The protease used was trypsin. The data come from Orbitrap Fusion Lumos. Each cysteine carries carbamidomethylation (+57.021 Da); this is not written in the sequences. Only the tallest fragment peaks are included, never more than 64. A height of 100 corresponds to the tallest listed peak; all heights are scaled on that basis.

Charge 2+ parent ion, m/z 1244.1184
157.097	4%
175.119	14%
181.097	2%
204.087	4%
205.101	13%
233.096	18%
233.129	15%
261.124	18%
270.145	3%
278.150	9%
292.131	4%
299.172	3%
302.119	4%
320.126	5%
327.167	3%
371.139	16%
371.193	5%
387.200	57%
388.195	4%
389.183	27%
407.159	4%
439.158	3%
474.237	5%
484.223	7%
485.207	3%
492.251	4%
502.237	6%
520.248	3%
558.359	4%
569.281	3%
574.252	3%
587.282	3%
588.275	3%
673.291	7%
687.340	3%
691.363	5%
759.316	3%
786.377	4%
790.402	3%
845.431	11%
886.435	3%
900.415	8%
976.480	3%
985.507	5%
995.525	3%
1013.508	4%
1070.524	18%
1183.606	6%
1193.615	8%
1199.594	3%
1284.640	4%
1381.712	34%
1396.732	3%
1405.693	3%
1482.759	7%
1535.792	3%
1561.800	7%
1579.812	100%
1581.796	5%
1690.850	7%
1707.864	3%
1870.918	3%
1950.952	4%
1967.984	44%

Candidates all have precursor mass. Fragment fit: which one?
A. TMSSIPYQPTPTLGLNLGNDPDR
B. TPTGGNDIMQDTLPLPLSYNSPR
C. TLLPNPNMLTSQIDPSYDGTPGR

A; TMSSIPYQPTPTLGLNLGNDPDR.

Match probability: 0.99
Fragment annotation:
175.119,y1
387.200,y3
673.291,y6
786.377,y7
900.415,y8
1013.508,y9
1070.524,y10
1183.606,y11
1284.640,y12
1381.712,y13
691.363,y13(2+)
1482.759,y14
1579.812,y15
790.402,y15(2+)
1707.864,y16
1870.918,y17
1967.984,y18
233.096,b2
320.126,b3
407.159,b4
520.248,b5
484.223,y4-H2O
485.207,y4-NH3
1561.800,y15-H2O
1690.850,y16-NH3
845.431,y16-H2O(2+)
1950.952,y18-NH3
302.119,b3-H2O
502.237,b5-H2O
205.101,a2
292.131,a3
492.251,a5
233.129,int(PY-CO)
261.124,int(PY)
327.167,int(QPT)
389.183,int(PYQ)
587.282,int(PYQPT)